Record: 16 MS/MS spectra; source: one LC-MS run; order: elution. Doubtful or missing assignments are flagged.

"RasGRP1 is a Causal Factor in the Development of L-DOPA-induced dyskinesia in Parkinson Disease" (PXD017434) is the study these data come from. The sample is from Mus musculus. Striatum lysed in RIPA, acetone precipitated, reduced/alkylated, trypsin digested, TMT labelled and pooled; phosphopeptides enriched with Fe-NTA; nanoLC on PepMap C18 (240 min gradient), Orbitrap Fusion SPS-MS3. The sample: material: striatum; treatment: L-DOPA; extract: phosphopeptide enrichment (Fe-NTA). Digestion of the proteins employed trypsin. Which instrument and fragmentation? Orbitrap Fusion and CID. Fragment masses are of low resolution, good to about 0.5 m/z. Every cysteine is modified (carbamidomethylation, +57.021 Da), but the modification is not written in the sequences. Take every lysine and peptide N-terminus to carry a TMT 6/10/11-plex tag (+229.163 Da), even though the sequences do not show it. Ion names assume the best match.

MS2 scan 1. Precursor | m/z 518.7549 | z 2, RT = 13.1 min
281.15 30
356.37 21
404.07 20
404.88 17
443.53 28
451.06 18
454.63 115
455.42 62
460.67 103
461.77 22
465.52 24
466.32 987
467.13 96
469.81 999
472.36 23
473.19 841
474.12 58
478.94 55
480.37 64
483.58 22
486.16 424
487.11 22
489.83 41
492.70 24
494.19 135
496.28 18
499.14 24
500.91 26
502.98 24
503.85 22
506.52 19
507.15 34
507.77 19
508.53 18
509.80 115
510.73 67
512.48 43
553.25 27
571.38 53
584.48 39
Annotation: y4 at 466.32, b3 +SSS(ph) at 571.38, b3-H3PO4 at 473.19, b3-H2O at 553.25, precursor-H3PO4^2 at 469.81, precursor-H2O^2 at 509.80, y4+i at 467.13, b3-H3PO4+i at 474.12
Candidate: SSS(ph)PPPR
Conf.: fair
Competing matches: S(ph)SSPPPR - speculative
Positional isomers that this scan does not fully resolve.
Neutral mass: 1035.495 Da

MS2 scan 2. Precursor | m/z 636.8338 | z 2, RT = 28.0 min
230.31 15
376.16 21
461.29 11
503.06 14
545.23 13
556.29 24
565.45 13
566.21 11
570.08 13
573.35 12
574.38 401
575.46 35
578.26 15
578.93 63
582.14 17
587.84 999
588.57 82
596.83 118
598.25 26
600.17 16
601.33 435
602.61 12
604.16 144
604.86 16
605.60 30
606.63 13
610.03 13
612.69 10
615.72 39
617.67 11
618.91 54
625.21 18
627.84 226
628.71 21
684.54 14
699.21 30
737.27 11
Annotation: y1 +K at 376.16, y3 +PT at 574.38, b5 at 699.21, y3-H2O at 556.29, b5-H3PO4 at 601.33, precursor-H3PO4^2 at 587.84, precursor-H2O^2 at 627.84, y3+i at 575.46
Candidate: SGSGT(ph)PTK
Conf.: fair
Competing matches: SGS(ph)GTPTK - speculative
Positional isomers that this scan does not fully resolve.
Neutral mass: 1271.653 Da

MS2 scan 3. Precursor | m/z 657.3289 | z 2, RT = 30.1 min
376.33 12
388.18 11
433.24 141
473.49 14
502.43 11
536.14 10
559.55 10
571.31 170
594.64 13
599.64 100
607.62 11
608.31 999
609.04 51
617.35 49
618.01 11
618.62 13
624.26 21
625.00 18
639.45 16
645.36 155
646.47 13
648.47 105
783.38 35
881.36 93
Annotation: y2 +GK at 433.24, y4 +PD at 645.36, b6 at 881.36, b4-H3PO4 at 571.31, b6-H3PO4 at 783.38, precursor-H3PO4^2 at 608.31, precursor-H2O^2 at 648.47, y4+i at 646.47
Candidate: SANS(ph)PDGK
Conf.: firm
Error: +0.2 ppm | Bond coverage: 2 of 7 | Protein match: Elongation factor 2 (Eef2, P58252) | Protein's organism: Mus musculus | Neutral mass: 1312.643 Da

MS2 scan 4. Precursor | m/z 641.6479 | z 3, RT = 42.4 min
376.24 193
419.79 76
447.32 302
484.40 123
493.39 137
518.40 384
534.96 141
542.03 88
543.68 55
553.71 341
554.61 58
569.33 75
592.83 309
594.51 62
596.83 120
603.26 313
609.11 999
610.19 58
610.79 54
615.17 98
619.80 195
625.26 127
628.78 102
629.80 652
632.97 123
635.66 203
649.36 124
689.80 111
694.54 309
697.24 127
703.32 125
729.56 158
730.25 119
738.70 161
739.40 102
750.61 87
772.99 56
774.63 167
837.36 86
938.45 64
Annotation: y1 +K at 376.24, y2 +A at 447.32, y3 +A at 518.40, y4 +M at 649.36, y5 +T at 750.61, y6 +S at 837.36, y7 +T at 938.45, b6^2 at 493.39, b7^2 +T at 543.68, b10^2 +STM at 703.32, b11^2 +A at 738.70, b12^2 +A at 774.63, b6-H2O^2 at 484.40, b9-H2O^2 at 628.78, b10-H2O^2 at 694.54, b11-H3PO4^2 at 689.80, precursor-H3PO4^3 at 609.11, precursor-H2O^3 at 635.66
Candidate: SRS(ph)ESETSTMAAK
Conf.: tentative
Competing matches: S(ph)RSESETSTMAAK - speculative; SRSES(ph)ETSTMAAK - speculative
Positional isomers that this scan does not fully resolve.
Protein match: Protein ARK2N (Ark2n, Q8BH50) | Protein's organism: Mus musculus | Neutral mass: 1921.922 Da

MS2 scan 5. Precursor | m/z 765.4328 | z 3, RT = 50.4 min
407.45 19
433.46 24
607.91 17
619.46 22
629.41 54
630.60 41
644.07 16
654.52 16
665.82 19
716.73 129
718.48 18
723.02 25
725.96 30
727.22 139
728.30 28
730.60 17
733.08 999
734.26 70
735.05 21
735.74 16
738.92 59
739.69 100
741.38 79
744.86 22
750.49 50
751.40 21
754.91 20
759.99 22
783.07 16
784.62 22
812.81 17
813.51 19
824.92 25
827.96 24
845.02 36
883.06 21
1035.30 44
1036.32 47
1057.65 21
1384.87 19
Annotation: y2 +GK at 433.46, y4 +PV at 629.41, y8 at 1057.65, b6^2 at 619.46, b8^2 +NV at 725.96, y12-H3PO4^2 at 727.22, b8-H2O^2 at 716.73, b10-H3PO4^2 at 784.62, precursor-H3PO4^3 at 733.08
Candidate: KRS(ph)PTENVNTPVGK
Conf.: good
Competing matches: KRSPT(ph)ENVNTPVGK - speculative
Positional isomers that this scan does not fully resolve.
Error: +0.1 ppm | Bond coverage: 4 of 13 | Protein match: MAP kinase-activating death domain protein (Madd, Q80U28) | Protein's organism: Mus musculus | Neutral mass: 2293.277 Da

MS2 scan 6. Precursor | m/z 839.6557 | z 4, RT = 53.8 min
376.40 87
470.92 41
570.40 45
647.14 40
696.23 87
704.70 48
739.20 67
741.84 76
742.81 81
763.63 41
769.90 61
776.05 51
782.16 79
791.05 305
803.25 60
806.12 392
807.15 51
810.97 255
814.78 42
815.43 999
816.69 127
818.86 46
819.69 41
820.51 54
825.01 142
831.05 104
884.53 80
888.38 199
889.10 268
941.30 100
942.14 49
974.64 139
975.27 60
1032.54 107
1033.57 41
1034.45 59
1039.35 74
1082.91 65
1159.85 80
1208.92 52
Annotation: y1 +K at 376.40, y9 at 1032.54, y11^2 +SK at 739.20, y12^2 +Q at 803.25, y15^2 +GGG at 888.38, y17^2 +GD at 974.64, y18^2 +E at 1039.35, y19^2 +S at 1082.91, y21^2 +PG at 1159.85, y22^3 +P at 806.12, y23^3 +G at 825.01, b5 at 884.53, b6 +G at 941.30, b13^2 at 791.05, b3-H3PO4 at 570.40, b7-H3PO4^2 at 470.92, b13-H3PO4^2 at 741.84, b19-H3PO4^3 at 742.81, precursor-H3PO4^4 at 815.43, b6+i at 942.14, y9+i at 1033.57
Candidate: RDS(ph)SEGPPGSEGDGGGQSKPSSGGGVDK
Conf.: tentative
Competing matches: RDSS(ph)EGPPGSEGDGGGQSKPSSGGGVDK - speculative; RDSSEGPPGS(ph)EGDGGGQSKPSSGGGVDK - speculative
Positional isomers that this scan does not fully resolve.
Protein match: SNF-related serine/threonine-protein kinase (Snrk, Q8VDU5) | Protein's organism: Mus musculus | Neutral mass: 3354.594 Da

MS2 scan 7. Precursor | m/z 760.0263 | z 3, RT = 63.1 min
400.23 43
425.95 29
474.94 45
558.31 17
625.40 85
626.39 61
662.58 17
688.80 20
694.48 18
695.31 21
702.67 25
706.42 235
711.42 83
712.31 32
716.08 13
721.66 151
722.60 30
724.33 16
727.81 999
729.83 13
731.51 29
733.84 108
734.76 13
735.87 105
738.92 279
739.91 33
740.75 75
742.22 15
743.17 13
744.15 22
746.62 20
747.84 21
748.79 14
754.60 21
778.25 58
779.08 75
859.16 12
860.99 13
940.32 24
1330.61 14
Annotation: y3 +PQR at 400.23, y5 +PQ at 625.40, y7^2 +RS(ph) at 474.94, b11 at 1330.61, b12^2 +R at 744.15, y7-H3PO4^2 at 425.95, b13-H3PO4^2 at 778.25, precursor-H3PO4^3 at 727.81
Candidate: AWAPPASSM(ox)ADRS(ph)PQPQR
Conf.: fair
Competing matches: AWAPPAS(ph)SM(ox)ADRSPQPQR - speculative; AWAPPASS(ph)M(ox)ADRSPQPQR - speculative
Positional isomers that this scan does not fully resolve.
Protein match: Synaptopodin (Synpo, Q8CC35) | Protein's organism: Mus musculus | Neutral mass: 2277.057 Da

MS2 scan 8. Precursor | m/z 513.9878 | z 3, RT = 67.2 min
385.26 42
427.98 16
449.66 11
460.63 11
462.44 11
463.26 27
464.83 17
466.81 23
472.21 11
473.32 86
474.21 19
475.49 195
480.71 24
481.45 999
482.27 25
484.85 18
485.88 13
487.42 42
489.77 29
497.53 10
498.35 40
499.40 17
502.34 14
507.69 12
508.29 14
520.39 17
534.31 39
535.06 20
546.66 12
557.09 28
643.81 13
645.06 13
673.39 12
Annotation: y2 +PK at 473.32, b3-H3PO4^2 at 385.26, precursor-H3PO4^3 at 481.45, y2+i at 474.21
Candidate: KLS(ph)TVPK
Conf.: good
Error: +0.7 ppm | Bond coverage: 1 of 6 | Protein match: Phosphatidylinositol 3,4,5-trisphosphate-dependent Rac exchanger 1 protein (Prex1, Q69ZK0) | Protein's organism: Mus musculus | Neutral mass: 1538.942 Da

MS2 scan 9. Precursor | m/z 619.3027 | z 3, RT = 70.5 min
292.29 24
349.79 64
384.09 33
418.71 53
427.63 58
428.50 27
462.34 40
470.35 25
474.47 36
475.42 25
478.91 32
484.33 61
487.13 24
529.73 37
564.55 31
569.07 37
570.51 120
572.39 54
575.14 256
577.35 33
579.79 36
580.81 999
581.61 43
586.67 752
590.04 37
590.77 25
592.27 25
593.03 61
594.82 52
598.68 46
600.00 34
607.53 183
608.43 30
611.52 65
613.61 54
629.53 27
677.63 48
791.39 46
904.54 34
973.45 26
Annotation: y4 at 462.34, y6 +NT at 677.63, y8 +LN at 904.54, b2 +LM at 474.47, b3 +H at 611.52, b7-H3PO4^2 at 484.33, b9-H3PO4^2 at 598.68, precursor-H3PO4^3 at 586.67
Candidate: LMHSSS(ph)LNNTSISR
Conf.: tentative
Competing matches: LMHSS(ph)SLNNTSISR - tentative; LMHS(ph)SSLNNTSISR - speculative
Positional isomers that this scan does not fully resolve.
Protein match: Phosphodiesterase (Pde4b, B1AWC9) | Protein's organism: Mus musculus | Neutral mass: 1854.886 Da

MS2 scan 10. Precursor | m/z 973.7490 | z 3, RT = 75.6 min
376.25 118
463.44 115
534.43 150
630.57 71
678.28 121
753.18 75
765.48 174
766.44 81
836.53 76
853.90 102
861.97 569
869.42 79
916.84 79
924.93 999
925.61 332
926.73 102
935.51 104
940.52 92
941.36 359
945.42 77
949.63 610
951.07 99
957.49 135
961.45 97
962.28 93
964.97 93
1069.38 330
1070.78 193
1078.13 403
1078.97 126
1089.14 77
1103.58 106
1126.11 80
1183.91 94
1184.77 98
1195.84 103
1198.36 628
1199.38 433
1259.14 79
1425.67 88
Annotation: y1 +K at 376.25, y2 +S at 463.44, y3 +A at 534.43, y5 +GS at 678.28, y6 +S at 765.48, y7 +A at 836.53, y16^2 at 925.61, b5 at 869.42, b6 +A at 940.52, b7 +E at 1069.38, b8 +E at 1198.36, b17^2 at 1078.13, y16-H2O^2 at 916.84, precursor-H3PO4^3 at 941.36, y6+i at 766.44, b8+i at 1199.38
Candidate: AET(ph)EEAEEPEEDGEDNASGSASK
Conf.: good
Error: +0.7 ppm | Bond coverage: 10 of 22 | Protein match: Microtubule-associated protein 1B (Map1b, P14873) | Protein's organism: Mus musculus | Neutral mass: 2918.225 Da

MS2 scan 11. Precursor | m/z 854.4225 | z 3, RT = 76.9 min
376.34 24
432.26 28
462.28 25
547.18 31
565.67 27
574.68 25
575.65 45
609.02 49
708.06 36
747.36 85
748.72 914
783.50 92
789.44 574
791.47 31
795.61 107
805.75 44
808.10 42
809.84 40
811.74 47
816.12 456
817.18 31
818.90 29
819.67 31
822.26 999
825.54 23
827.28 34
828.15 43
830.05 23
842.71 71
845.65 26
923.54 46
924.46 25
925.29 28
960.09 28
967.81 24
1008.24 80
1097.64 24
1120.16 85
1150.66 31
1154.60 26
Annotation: y1 +K at 376.34, y6 at 923.54, y13^2 at 1008.24, b2 +SD at 432.26, b3 +D at 547.18, precursor-H3PO4^3 at 822.26
Candidate: SDDS(ph)KSSS(ph)PEPVTHLK
Conf.: tentative
Competing matches: SDDSKSS(ph)S(ph)PEPVTHLK - speculative; SDDSKS(ph)SS(ph)PEPVTHLK - speculative; SDDS(ph)KSS(ph)SPEPVTHLK - speculative
Positional isomers that this scan does not fully resolve.
Neutral mass: 2560.246 Da

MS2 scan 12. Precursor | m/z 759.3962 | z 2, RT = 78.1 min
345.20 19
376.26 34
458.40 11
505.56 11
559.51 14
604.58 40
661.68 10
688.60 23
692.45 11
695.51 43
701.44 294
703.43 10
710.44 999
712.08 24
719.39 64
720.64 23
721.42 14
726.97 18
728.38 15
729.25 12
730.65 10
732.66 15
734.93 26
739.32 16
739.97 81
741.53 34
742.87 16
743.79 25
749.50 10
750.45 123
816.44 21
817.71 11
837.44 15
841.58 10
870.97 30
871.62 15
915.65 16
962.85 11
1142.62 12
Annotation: y1 +K at 376.26, y3 +VE at 604.58, b6-H3PO4 at 816.44, precursor-H3PO4^2 at 710.44, precursor-H2O^2 at 750.45
Candidate: DLTT(ph)SSVEK
Conf.: tentative
Competing matches: DLTTS(ph)SVEK - speculative; DLTTSS(ph)VEK - speculative
Positional isomers that this scan does not fully resolve.
Protein match: Microtubule-associated protein 1B (Map1b, P14873) | Protein's organism: Mus musculus | Neutral mass: 1516.778 Da

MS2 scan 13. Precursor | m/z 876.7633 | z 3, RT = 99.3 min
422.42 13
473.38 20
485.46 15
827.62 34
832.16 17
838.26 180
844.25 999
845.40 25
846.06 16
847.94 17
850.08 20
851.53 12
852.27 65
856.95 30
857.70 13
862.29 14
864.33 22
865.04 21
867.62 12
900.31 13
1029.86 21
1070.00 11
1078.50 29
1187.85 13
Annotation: y2 +PK at 473.38, y13^2 at 865.04, b18-H3PO4^2 at 1029.86, precursor-H3PO4^3 at 844.25
Candidate: EAEAQAAMEANSEGS(ph)LTRPK
Conf.: tentative
Competing matches: EAEAQAAMEANS(ph)EGSLTRPK - speculative; EAEAQAAMEANSEGSLT(ph)RPK - speculative
Positional isomers that this scan does not fully resolve.
Protein match: Complexin-1 (Cplx1, P63040) | Protein's organism: Mus musculus | Neutral mass: 2627.268 Da

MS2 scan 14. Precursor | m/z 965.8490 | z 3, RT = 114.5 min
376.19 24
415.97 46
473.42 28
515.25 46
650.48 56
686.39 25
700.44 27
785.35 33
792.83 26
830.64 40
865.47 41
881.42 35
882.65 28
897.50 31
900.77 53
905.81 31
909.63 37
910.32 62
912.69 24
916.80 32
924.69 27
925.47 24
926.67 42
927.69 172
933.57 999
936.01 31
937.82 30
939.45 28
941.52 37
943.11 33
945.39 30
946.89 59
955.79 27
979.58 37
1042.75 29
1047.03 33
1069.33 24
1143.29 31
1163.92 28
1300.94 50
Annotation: y1 +K at 376.19, y3 +KP at 830.64, y3^2 at 415.97, b3 +VAD at 515.25, b5 +GQ at 700.44, precursor-H3PO4^3 at 933.57
Candidate: VADGQISTEVS(ph)EAPVASDKPK
Conf.: tentative
Competing matches: VADGQIS(ph)TEVSEAPVASDKPK - speculative; VADGQIST(ph)EVSEAPVASDKPK - speculative
Positional isomers that this scan does not fully resolve.
Neutral mass: 2894.525 Da

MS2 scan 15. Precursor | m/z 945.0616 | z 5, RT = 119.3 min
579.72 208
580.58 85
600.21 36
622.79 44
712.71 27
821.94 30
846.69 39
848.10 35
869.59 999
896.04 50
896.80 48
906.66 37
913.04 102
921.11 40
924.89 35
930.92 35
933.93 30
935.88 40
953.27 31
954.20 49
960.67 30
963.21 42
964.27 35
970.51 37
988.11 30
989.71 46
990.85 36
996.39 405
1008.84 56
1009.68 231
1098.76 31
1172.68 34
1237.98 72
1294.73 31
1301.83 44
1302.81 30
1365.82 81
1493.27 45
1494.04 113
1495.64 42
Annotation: b20^2 at 1172.68, y9-H2O at 1294.73
Candidate: LSAGAAPSEES(ph)PERPVEPTEEQQQQPPTEDPQFLHQAK
Conf.: speculative
Competing matches: LSAGAAPS(ph)EESPERPVEPTEEQQQQPPTEDPQFLHQAK - speculative; LS(ph)AGAAPSEESPERPVEPTEEQQQQPPTEDPQFLHQAK - speculative
Positional isomers that this scan does not fully resolve.
Neutral mass: 4720.272 Da

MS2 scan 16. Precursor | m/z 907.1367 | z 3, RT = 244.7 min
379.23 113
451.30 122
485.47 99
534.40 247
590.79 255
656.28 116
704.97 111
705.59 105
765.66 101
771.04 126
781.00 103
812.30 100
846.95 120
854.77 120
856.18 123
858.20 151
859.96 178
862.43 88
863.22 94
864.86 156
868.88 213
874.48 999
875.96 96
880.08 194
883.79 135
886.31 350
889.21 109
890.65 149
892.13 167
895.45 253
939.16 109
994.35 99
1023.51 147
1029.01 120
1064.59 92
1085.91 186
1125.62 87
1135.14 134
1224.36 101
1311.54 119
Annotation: y3 +FER at 451.30, y11 at 1311.54, b5^2 at 534.40, b6^2 +I at 590.79, b8^2 +VE at 704.97, b16^2 at 1135.14, b3-H3PO4^2 at 379.23, y11^2 or b8-H3PO4^2 at 656.28, b15^2 or b16-H3PO4^2 at 1085.91, b18-H3PO4^2 or y10 at 1224.36, precursor-H3PO4^3 at 874.48
Candidate: KTS(ph)LVIVESTDDQSQVFER
Conf.: fair
Competing matches: KT(ph)SLVIVESTDDQSQVFER - speculative
Positional isomers that this scan does not fully resolve.
Protein match: Ankyrin-2 (Ank2, Q8C8R3) | Protein's organism: Mus musculus | Neutral mass: 2718.388 Da